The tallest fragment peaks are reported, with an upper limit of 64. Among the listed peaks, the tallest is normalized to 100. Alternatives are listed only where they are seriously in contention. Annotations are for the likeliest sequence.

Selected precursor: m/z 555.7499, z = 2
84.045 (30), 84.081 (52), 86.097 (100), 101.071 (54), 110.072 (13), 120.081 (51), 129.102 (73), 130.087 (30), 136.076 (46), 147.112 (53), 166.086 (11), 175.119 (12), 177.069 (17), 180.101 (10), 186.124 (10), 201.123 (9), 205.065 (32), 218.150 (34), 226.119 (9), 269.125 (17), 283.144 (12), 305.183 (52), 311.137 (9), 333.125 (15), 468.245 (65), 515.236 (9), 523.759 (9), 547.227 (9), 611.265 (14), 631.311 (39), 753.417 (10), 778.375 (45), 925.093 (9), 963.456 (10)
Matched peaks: 147.11 y1 +K, 218.15 y2 +A, 305.18 y3 +S, 468.25 y4 +Y, 631.31 y5 +Y, 778.38 y6 +F, 963.46 y8 +GQ, 205.07 b2 +M(ox)G, 333.13 b3 +Q, 129.10 y1-18, 130.09 y1-17, 201.12 y2-17, 269.13 b3-64, 177.07 a2, 547.23 prec-17(2+), 283.14 internal FY-28, 311.14 internal FY, 84.05 Q-17 immonium, 84.08 K-17 immonium, 101.07 Q immonium, 120.08 F immonium, 136.08 Y immonium
Ranked matches:
  M(ox)GQFYYSAK: firm, 99%
Modified residues: oxidation on M1; Monoisotopic mass: 1109.4852 Da; Mass error: +0.1 ppm; Cleavages seen: 8 of 8; Protein match: Intraflagellar transport protein 56 (IFT56, A0AVF1); Neutral mass: 1109.485 Da

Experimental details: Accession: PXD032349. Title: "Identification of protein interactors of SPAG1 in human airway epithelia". The sample material stems from Homo sapiens. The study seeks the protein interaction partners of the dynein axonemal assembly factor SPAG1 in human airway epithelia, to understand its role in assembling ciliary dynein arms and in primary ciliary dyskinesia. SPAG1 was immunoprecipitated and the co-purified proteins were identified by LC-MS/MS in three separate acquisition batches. The protease used was trypsin. Instrument: Q Exactive HF (fragmentation by HCD).